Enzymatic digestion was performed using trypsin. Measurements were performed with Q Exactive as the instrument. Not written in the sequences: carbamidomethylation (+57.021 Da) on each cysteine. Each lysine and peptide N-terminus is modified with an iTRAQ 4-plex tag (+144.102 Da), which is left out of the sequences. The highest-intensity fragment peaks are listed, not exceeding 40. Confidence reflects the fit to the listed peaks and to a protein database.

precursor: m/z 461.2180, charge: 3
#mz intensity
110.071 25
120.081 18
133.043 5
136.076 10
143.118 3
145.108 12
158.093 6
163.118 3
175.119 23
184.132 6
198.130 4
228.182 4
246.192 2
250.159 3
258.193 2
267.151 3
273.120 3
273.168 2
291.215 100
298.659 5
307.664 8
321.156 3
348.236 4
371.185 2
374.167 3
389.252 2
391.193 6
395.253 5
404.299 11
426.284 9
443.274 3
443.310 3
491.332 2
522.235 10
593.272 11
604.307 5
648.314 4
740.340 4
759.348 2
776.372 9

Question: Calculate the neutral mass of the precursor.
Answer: Computed: 1380.632 Da. Method: (m/z − 1.00728) × 3.

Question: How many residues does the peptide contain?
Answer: Residues: 10.

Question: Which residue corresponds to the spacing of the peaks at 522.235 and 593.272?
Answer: Gap: 71.037 | Match: alanine (A) | Residue mass: 71.037

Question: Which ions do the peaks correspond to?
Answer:
- y1 +R, 175.119
- y3 +TD, 391.193
- y4 +M, 522.235
- y5 +A, 593.272
- y6 +F, 740.340
- b1 +I, 258.193
- b2 +H, 395.253
- b2++, 198.130
- y1-NH3, 158.093
- y2-NH3, 273.120
- y3-NH3, 374.167
- immonium H, 110.071
- immonium F, 120.081
- immonium C(cam), 133.043
- whole tag, 145.108

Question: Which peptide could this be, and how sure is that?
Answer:
#1 IHSCFAMTDR: 99%

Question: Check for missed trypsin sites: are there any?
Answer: No, none.

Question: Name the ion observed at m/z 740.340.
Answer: Ion y6 is the peak at m/z 740.340: the last 6 residues (FAMTDR), charge 1+.

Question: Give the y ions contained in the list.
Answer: y1, y3, y4, y5 and y6.